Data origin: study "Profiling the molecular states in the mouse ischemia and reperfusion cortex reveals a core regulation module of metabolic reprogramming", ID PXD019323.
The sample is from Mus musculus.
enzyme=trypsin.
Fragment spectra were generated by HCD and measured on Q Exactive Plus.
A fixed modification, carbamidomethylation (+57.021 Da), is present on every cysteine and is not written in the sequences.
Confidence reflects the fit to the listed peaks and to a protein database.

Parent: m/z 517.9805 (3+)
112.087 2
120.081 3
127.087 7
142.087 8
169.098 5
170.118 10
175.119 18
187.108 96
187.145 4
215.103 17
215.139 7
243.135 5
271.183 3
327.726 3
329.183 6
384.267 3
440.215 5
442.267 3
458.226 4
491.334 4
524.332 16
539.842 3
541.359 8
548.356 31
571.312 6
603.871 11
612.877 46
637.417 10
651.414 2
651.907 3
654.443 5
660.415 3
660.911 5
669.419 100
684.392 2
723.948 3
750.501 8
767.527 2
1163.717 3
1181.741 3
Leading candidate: DVLENK[hydroxyisobutyryl]LLPLRR, probability 0.90
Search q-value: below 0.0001 | Observed mass: 1550.920 Da
Fragment assignments: y10(2+) at 669.419, a2 at 187.108, y9(2+) at 612.877, y8(2+) at 548.356, y1 at 175.119, b2 at 215.103, y4-NH3 at 524.332, y9-H2O(2+) at 603.871, y5-NH3 at 637.417, y6-NH3 at 750.501, y4 at 541.359, internal-LE-CO at 215.139, internal-NK[hydroxyisobutyryl] at 329.183, internal-LENK[hydroxyisobutyryl] at 571.312, internal-LE at 243.135, internal-ENK[hydroxyisobutyryl]-H2O at 440.215, y5 at 654.443, y10-NH3(2+) at 660.911, y7(2+) at 491.334, internal-ENK[hydroxyisobutyryl] at 458.226, y8-NH3(2+) at 539.842, internal-NK[hydroxyisobutyryl]L at 442.267, y4(2+) at 271.183, y6(2+) at 384.267, y5(2+) at 327.726, y10-H2O(2+) at 660.415, y6 at 767.527, immonium R-NH3 at 112.087